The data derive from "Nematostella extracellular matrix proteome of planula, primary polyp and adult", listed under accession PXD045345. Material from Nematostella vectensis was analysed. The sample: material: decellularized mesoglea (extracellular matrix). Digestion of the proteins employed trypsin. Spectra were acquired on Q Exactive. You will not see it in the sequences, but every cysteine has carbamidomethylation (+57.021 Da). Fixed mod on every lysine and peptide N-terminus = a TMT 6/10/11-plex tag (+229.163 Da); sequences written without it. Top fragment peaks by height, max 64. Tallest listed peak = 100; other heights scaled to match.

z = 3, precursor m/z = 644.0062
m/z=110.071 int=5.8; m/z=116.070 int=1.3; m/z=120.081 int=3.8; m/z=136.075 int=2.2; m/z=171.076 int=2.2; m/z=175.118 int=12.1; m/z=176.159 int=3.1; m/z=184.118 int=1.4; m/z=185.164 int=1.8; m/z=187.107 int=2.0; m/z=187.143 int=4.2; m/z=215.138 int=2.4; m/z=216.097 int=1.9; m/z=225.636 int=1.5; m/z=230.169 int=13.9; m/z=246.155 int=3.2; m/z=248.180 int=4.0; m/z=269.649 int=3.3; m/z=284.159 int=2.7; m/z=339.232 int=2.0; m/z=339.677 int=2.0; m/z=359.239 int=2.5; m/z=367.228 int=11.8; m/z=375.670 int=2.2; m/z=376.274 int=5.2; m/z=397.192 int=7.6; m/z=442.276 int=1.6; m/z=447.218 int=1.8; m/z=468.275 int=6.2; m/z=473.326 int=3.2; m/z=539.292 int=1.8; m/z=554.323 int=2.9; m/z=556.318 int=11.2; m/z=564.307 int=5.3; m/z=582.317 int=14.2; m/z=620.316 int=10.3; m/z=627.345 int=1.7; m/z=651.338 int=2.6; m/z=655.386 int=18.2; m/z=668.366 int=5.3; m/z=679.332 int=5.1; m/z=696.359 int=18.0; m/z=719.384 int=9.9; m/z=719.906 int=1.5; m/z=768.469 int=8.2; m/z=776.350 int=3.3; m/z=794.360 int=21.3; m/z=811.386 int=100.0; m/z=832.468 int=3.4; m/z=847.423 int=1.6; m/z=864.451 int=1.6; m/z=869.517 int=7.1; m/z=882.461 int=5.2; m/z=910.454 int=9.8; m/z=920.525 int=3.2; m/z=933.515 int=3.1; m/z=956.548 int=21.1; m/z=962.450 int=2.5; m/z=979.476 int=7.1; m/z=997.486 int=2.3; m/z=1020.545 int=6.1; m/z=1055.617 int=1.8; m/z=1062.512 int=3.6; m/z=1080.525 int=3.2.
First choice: HTNNDVSTLVNM[+15.9949]LAR (prob. 99%)
Elemental formula: C77[13C]4H137N24[15N]O27S; Error: +1.4 ppm; Intensity explained: 87%; Bonds covered: 13 of 14; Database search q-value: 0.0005; Protein: Vacuolar protein sorting-associated protein 45 (NEMVEDRAFT_v1g229729, A7S9U5); Location: 397-411; Taxon: Nematostella vectensis; Order not fixed by the main ion series: N11-M12
Peak identities:
| m/z | ion |
|---|---|
| 110.071 | imm H |
| 175.118 | y1 |
| 184.118 | b1++ |
| 187.107 | int VS |
| 187.143 | int TL-CO |
| 215.138 | int TL |
| 216.097 | int TN |
| 225.636 | b2-H2O++ |
| 230.169 | cleaved tag |
| 246.155 | y2 |
| 339.232 | a1 |
| 339.677 | b4-H2O++ |
| 359.239 | y3 |
| 367.228 | b1 |
| 397.192 | b5-H2O++ |
| 442.276 | y4-CH4SO |
| 447.218 | b6-NH3++ |
| 468.275 | b2 |
| 554.323 | a3 |
| 556.318 | y5-CH4SO |
| 564.307 | b3-H2O |
| 582.317 | b3 |
| 620.316 | y5 |
| 655.386 | y6-CH4SO |
| 668.366 | a4 |
| 679.332 | b4-NH3 |
| 696.359 | b4 |
| 719.384 | y6 |
| 768.469 | y7-CH4SO |
| 794.360 | b5-NH3 |
| 811.386 | b5 |
| 832.468 | y7 |
| 869.517 | y8-CH4SO |
| 882.461 | a6 |
| 910.454 | b6 |
| 933.515 | y8 |
| 956.548 | y9-CH4SO |
| 979.476 | b7-H2O |
| 997.486 | b7 |
| 1020.545 | y9 |
| 1055.617 | y10-CH4SO |
| 1080.525 | b8-H2O |